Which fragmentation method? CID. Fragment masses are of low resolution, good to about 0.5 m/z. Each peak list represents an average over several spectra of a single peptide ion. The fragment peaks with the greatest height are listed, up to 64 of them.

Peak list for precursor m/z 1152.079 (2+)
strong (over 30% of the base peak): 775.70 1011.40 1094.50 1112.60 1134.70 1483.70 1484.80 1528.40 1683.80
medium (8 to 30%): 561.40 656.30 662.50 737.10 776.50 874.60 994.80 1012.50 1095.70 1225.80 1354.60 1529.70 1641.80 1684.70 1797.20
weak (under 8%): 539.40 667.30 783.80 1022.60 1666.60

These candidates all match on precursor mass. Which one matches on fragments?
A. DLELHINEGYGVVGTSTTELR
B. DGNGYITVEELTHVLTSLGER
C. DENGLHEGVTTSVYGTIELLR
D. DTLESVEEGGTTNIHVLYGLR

Option B, DGNGYITVEELTHVLTSLGER. Looking at matched b and y ions, we get 2 for A, 14 for B, 1 for C and 2 for D.

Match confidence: almost certain
Peak assignments: 561.40 (y5); 662.50 (y6); 775.70 (y7); 874.60 (y8); 1011.40 (y9); 1012.50 (y9 isotope); 1094.50 (y20++); 1112.60 (y10); 1225.80 (y11); 1354.60 (y12); 1483.70 (y13); 1484.80 (y13 isotope); 1641.80 (b15); 1683.80 (y15); 1684.70 (y15 isotope); 1797.20 (y16)